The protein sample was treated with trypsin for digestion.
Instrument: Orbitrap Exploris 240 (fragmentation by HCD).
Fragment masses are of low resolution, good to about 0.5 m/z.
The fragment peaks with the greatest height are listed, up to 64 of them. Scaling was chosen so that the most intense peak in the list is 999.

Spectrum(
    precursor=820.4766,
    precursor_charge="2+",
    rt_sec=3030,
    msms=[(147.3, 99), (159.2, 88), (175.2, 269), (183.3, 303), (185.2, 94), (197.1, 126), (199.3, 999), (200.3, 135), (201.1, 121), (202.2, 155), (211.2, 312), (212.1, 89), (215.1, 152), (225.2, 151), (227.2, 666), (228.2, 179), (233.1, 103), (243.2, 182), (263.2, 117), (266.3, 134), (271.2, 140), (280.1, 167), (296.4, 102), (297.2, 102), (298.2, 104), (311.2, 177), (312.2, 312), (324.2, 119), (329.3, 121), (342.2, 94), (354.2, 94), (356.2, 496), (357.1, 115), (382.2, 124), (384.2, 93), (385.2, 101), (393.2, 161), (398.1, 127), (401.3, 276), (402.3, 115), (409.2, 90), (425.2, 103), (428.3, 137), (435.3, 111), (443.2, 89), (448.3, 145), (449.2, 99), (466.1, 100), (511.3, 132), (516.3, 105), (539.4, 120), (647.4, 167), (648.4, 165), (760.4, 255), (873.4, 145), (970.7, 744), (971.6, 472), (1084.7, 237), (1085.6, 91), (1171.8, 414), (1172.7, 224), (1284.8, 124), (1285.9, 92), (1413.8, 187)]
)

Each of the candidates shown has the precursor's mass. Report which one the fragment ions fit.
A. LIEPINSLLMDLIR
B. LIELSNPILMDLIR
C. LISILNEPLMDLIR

Candidate B: LIELSNPILMDLIR.

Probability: 99%
Interpreted peaks: 175.2 (y1), 199.3 (a2), 227.2 (b2), 271.2 (y2-NH3), 356.2 (b3), 357.1 (b3 M+1), 401.3 (y3), 516.3 (y4), 647.4 (y5), 760.4 (y6), 970.7 (y8), 971.6 (y8 M+1), 1084.7 (y9), 1085.6 (y9 M+1), 1171.8 (y10), 1172.7 (y10 M+1), 1284.8 (y11), 1285.9 (y11 M+1), 1413.8 (y12)